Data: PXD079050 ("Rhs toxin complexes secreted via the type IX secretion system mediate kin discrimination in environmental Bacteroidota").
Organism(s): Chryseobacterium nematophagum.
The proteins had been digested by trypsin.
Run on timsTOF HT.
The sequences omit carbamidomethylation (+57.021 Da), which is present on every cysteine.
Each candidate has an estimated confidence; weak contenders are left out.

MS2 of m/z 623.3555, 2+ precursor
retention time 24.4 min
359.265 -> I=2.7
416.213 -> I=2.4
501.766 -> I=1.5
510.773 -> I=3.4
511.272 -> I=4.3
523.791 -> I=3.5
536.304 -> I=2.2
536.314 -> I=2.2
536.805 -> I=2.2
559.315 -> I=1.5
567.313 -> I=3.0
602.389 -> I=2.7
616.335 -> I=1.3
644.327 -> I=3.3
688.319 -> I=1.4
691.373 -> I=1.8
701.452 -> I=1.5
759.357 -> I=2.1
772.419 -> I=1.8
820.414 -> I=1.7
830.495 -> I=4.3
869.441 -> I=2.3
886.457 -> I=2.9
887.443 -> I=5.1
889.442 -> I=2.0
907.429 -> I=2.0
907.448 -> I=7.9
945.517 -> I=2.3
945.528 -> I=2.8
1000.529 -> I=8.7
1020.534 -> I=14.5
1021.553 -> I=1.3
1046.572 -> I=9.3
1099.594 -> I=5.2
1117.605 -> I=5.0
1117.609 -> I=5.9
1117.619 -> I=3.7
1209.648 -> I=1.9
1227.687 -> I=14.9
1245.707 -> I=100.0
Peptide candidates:
1. KATDEVKDLVK | very high, 99%
Mods: none | Monoisotopic mass: 1244.6976 Da | Precursor mass error: -0.9 ppm | Bonds covered: 10 of 10 | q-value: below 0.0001 | Neutral mass: 1244.696 Da
Annotated peaks: 359.265 is y3; 602.389 is y5; 701.452 is y6; 830.495 is y7; 945.528 is y8; 1046.572 is y9; 523.791 is y9++; 1117.609 is y10; 559.315 is y10++; 416.213 is b4; 644.327 is b6; 772.419 is b7; 887.443 is b8; 1000.529 is b9; 1099.594 is b10; 869.441 is b8-H2O; 1245.707 is precursor
Likely interfering peptide: LILSETRDATK/2 at m/z 623.86, with 691.373 is y6; 820.414 is y7; 907.448 is y8; 1020.534 is y9